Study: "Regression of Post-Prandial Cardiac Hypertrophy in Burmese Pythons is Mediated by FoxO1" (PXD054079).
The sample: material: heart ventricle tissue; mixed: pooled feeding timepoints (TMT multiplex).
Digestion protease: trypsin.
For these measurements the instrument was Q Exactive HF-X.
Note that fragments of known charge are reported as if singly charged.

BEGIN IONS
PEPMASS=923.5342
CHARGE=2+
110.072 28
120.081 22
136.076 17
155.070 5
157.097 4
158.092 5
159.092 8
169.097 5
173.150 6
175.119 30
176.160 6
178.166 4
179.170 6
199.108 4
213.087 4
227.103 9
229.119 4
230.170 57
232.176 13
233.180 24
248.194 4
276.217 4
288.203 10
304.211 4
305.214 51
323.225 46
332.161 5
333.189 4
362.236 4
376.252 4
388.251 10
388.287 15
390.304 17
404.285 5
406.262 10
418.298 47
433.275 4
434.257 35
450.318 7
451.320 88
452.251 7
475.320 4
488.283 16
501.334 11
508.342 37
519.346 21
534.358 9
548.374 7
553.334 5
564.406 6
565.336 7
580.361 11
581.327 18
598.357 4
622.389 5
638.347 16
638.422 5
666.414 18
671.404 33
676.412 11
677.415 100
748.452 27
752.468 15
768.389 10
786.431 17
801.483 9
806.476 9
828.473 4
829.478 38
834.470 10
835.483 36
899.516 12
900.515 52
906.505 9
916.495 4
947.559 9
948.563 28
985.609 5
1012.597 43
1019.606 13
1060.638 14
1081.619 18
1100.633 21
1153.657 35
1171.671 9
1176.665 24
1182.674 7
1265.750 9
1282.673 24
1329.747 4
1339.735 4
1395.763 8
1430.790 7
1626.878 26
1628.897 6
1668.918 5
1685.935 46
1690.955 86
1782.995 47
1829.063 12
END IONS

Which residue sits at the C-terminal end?
Lysine, symbol K.

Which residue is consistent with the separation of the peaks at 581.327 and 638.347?
The residue mass of glycine (G) is 57.021, which matches the gap of 57.020.

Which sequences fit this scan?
{"(tmtpro)-EFGPVIIDYGK(tmtpro)": "near certain"}

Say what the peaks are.
120.081: immonium F | 136.076: immonium Y | 305.214: tag ion | 406.262: a1+ | 434.257: b1+ | 451.320: y1+ | 508.342: y2+ | 553.334: a2+ | 581.327: b2+ | 638.347: b3+ | 671.404: y3+ | 786.431: y4+ | 806.476: a5+ | 834.470: b5+ | 899.516: y5+ | 947.559: b6+ | 1012.597: y6+ | 1060.638: b7+ | 1265.750: y9+

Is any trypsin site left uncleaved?
None were missed.